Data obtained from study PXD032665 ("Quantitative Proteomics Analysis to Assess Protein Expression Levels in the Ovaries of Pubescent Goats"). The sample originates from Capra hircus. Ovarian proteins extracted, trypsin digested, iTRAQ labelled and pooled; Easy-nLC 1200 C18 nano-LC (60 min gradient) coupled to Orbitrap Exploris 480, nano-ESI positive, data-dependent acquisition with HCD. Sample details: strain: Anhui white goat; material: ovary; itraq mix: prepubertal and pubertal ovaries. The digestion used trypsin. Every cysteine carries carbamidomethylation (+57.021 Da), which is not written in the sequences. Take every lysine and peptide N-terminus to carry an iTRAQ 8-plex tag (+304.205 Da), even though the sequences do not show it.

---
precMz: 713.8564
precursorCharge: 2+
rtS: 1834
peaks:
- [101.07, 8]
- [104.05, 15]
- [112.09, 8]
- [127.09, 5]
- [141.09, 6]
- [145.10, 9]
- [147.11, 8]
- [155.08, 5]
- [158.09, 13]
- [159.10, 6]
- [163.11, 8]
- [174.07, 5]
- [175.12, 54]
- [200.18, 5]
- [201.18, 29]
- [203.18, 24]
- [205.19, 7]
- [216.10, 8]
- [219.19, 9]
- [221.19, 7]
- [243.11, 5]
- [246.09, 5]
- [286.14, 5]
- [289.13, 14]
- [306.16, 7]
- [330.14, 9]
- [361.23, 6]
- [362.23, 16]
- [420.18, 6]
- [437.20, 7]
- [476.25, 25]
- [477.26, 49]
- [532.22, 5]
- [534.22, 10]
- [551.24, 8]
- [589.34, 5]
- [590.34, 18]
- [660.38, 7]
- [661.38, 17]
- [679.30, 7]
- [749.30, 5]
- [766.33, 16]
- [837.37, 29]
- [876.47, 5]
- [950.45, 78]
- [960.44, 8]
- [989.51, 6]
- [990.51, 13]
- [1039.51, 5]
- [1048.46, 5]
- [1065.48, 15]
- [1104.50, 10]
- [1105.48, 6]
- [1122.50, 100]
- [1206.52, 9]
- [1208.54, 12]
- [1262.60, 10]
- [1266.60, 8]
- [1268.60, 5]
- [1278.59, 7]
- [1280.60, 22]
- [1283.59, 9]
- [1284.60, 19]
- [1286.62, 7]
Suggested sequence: GDIASQNMMR - 99%
PTMs: only the fixed ones
Molecular formula: C50[13C]7H99N18[15N]O19S2
Monoisotopic mass: 1425.7011 Da
Precursor error: -2.0 ppm
Bond coverage: 9 of 9
Observed mass: 1425.698 Da
Order not shown by the fragments: none
Interpreted peaks:
  175.12 y1 +R
  306.16 y2 +M
  437.20 y3 +M
  551.24 y4 +N
  679.30 y5 +Q
  766.33 y6 +S
  837.37 y7 +A
  950.45 y8 +I
  1065.48 y9 +D
  362.23 b1 +G
  477.26 b2 +D
  590.34 b3 +I
  661.38 b4 +A
  876.47 b6 +SQ
  990.51 b7 +N
  158.09 y1-NH3
  289.13 y2-NH3
  420.18 y3-NH3
  534.22 y4-NH3
  749.30 y6-NH3
  1048.46 y9-NH3
  216.10 internal SQ
  243.11 internal QN
  246.09 internal NM
  330.14 internal SQN
  101.07 immonium Q
  104.05 immonium M
  112.09 immonium R-NH3